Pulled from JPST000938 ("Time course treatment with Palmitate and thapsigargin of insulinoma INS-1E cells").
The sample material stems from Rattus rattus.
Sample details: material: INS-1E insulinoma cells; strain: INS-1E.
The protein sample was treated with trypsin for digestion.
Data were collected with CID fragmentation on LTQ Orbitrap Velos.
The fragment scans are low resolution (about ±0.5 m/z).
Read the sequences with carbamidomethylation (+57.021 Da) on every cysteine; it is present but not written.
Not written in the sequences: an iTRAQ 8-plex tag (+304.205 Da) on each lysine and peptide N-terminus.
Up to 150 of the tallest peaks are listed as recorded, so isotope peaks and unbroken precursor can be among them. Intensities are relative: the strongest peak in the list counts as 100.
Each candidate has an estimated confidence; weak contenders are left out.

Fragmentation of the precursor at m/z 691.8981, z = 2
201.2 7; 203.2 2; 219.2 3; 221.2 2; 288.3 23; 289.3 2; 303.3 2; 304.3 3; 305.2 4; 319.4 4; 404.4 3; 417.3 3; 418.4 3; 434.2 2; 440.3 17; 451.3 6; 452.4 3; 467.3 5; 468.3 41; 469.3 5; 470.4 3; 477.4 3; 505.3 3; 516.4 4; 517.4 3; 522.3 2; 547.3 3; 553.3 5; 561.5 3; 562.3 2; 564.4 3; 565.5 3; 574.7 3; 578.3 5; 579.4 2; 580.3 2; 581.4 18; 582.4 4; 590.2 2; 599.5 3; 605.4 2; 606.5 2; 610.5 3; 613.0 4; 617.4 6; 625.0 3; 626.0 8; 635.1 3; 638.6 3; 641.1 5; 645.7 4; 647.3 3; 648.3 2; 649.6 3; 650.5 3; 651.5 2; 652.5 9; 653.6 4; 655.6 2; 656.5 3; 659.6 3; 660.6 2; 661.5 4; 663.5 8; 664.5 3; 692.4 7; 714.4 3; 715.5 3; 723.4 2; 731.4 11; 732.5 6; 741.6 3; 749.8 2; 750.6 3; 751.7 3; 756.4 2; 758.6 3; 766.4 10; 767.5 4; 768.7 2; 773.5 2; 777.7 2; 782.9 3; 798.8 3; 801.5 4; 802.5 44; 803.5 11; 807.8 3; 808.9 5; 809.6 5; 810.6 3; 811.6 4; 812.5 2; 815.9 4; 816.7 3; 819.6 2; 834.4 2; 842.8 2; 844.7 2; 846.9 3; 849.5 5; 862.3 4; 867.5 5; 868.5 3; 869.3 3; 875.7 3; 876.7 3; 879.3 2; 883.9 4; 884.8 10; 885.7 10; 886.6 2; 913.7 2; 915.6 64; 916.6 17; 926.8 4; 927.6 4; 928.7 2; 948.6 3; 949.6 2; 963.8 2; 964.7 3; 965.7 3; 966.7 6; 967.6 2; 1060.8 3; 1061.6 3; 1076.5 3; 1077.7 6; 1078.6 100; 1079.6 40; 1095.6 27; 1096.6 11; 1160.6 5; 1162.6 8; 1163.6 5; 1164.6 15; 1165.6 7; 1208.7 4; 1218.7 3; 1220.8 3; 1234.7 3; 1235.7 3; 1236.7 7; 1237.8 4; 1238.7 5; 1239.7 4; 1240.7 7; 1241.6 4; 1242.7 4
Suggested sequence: YIANTVELR, 0.99
PTMs: only the fixed ones; Elemental formula: C55[13C]7H103N16[15N]O18; Monoisotopic mass: 1381.7872 Da; Bonds covered: 8 of 8; Source protein: Dolichyl-diphosphooligosaccharide--protein glycosyltransferase subunit 2 (Rpn2, P25235); Location: 358-366
Interpreted peaks:
y2	288.3
y3	417.3
y4	516.4
y5	617.4
y6	731.4
y7	802.5
y8	915.6
b1	468.3
b2	581.4
b3	652.5
b4	766.4
b5	867.5
b7	1095.6
b8	1208.7
y6-NH3	714.4
b5-H2O	849.5
b7-NH3	1078.6
a1	440.3
b1 iso1	469.3
b2 iso1	582.4
b3 iso1	653.6
y6 iso1	732.5
b4 iso1	767.5
y7 iso1	803.5
b5 iso1	868.5
y8 iso1	916.6
b7-NH3 iso1	1079.6
b7 iso1	1096.6